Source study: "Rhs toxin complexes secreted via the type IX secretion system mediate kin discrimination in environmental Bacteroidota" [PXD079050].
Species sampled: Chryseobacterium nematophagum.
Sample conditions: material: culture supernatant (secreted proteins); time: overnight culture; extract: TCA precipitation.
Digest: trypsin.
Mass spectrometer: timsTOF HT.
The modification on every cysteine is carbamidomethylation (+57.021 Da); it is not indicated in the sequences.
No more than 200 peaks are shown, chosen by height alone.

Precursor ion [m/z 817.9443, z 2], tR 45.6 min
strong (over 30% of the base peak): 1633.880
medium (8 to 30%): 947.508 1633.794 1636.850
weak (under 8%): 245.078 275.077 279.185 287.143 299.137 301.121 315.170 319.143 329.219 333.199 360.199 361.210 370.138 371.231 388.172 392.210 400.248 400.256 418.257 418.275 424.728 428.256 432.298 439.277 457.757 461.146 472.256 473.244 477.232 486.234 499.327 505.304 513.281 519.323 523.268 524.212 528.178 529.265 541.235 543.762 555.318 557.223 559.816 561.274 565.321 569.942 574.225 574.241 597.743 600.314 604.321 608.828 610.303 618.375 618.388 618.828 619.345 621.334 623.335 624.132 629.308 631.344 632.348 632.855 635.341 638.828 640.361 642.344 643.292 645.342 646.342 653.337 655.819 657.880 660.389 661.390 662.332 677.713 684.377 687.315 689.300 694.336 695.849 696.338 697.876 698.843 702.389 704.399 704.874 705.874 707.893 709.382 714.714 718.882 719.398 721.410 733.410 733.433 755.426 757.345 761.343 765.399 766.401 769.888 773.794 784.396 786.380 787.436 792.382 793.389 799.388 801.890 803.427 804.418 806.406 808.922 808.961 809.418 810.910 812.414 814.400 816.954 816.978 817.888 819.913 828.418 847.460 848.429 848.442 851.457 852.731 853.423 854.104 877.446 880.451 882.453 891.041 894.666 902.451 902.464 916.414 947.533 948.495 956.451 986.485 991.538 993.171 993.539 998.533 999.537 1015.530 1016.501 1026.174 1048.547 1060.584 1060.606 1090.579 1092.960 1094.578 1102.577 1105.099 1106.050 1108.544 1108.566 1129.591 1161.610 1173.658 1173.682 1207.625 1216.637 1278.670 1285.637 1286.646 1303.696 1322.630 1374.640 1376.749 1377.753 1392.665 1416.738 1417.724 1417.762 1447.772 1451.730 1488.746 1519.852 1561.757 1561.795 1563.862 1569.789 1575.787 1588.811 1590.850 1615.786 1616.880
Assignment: LSGVAVDIVM(ox)DSVSVK (prob. 0.90)
Mods: oxidation on M10
Molecular formula: C70H123N17O25S
Precursor error: +8.8 ppm
Bond coverage: 7 of 15
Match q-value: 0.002
Source protein: Fe-S cluster assembly protein SufB (sufB, A0A3M7LDS8)
Order not shown by the fragments: L1-V4, V9-D11, S12-V15
Identified fragments: 400.256 = a5; 428.256 = b5; 519.323 = y5; 604.321 = y11^2+; 642.344 = b7; 709.382 = y14-NH3^2+; 755.426 = b8; 808.922 = parent-H2O^2+; 809.418 = parent-NH3^2+; 880.451 = y8; 993.539 = y9; 1108.566 = y10; 1207.625 = y11; 1278.670 = y12; 1416.738 = y14-H2O; 1417.724 = y14-NH3; 1488.746 = b15
Apparently also in the isolation window: GQNCLLVEDVITSGK (2+), giving 505.304 = y5; 719.398 = y7; 848.442 = y8; 947.508 = y9; 1173.682 = y11